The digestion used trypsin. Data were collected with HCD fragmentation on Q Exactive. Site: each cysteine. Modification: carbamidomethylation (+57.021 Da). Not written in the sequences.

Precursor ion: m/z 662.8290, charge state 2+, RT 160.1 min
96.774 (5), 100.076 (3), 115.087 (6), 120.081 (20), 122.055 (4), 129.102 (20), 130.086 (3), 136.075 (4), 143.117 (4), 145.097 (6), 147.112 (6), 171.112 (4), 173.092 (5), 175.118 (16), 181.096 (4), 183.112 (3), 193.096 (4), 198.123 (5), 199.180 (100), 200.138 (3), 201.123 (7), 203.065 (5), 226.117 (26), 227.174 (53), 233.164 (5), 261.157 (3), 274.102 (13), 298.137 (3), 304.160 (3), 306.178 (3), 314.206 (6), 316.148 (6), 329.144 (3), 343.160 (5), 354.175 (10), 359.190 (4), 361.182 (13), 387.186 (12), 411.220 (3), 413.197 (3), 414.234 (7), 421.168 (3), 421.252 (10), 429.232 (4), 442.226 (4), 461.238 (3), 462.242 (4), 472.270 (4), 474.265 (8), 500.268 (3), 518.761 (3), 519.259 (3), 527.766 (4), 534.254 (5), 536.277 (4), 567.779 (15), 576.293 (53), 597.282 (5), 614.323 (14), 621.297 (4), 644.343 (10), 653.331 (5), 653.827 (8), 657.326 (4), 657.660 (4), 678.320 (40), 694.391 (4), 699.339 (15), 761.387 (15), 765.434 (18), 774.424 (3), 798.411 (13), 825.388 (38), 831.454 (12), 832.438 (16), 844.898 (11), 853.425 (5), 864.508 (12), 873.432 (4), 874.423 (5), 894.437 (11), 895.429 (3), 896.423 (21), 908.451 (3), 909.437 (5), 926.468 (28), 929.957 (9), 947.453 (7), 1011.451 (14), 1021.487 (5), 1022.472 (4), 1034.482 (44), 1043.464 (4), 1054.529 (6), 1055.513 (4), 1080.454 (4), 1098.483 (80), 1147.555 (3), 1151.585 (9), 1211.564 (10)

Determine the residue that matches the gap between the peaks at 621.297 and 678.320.
A gap of 57.023 fits glycine (G), residue mass 57.021.

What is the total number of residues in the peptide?
The peptide has 12 residues.

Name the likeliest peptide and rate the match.
ILSDAFGM(ox)IGER
Assignment confidence: confident
Close rivals: -

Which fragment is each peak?
199.180 (a2), 1098.483 (y10), 227.174 (b2), 1034.482 (y10-64), 678.320 (y6), 825.388 (y7), 896.423 (y8), 120.081 (immonium F), 175.118 (y1), 761.387 (y7-64), 1011.451 (y9), 614.323 (y6-64), 361.182 (y3), 274.102 (internal-SDA), 387.186 (internal-LSDA), 1211.564 (y11), 474.265 (y4), 653.827 (prec-18(2+)), 947.453 (y9-64), 201.123 (internal-LS), 314.206 (b3), 316.148 (internal-LSD), 203.065 (internal-SD), 597.282 (y11-18(2+)), 621.297 (y5), 429.232 (b4), 171.112 (internal-IG), 143.117 (internal-IG-28), 421.168 (internal-SDAF), 413.197 (y7(2+)), 183.112 (internal-LS-18), 411.220 (b4-18), 298.137 (internal-LSD-18), 500.268 (b5), 304.160 (y2)

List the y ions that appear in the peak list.
y1, y2, y3, y4, y5, y6, y7, y8, y9, y10 and y11.

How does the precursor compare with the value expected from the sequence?
We calculate m/z 662.8319, so the error is -4.4 ppm.